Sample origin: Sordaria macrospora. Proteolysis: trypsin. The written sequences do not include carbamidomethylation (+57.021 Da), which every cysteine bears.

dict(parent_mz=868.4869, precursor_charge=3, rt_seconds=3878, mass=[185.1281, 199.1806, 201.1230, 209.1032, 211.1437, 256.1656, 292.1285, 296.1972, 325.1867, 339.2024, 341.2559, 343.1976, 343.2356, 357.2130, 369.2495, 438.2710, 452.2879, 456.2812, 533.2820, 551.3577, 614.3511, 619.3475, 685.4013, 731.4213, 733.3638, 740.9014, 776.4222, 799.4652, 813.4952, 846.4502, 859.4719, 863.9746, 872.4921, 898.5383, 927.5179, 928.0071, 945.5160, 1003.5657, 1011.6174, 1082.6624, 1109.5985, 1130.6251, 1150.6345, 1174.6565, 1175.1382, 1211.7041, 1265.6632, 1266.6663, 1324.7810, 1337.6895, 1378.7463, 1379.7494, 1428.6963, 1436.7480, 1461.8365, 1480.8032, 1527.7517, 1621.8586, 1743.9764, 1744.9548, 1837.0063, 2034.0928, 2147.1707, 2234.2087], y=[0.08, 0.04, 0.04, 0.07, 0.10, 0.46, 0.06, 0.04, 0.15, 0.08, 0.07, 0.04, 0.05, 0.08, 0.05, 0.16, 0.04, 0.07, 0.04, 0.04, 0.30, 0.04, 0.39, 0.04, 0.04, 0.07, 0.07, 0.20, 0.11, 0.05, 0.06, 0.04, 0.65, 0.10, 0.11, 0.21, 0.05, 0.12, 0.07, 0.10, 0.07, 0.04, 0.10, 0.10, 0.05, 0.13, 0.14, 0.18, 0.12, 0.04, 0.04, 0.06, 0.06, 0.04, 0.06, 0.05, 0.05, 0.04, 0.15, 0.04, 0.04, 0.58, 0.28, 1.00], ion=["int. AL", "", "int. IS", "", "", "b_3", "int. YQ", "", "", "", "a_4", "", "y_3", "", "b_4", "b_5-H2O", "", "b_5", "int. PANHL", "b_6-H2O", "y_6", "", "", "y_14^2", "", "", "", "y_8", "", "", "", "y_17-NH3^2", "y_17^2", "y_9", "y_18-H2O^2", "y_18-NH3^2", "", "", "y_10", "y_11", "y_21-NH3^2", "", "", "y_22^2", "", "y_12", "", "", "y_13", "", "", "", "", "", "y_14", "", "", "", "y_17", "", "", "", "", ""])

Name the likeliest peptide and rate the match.
AALISLYQPANHLEALVGKPSSPVK
Certainty: 0.99

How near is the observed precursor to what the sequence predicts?
We calculate m/z 868.4900, so the error is -3.6 ppm.

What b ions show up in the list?
b3, b4 and b5.

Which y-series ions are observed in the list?
y3, y6, y8, y9, y10, y11, y12, y13, y14, y17 and y22.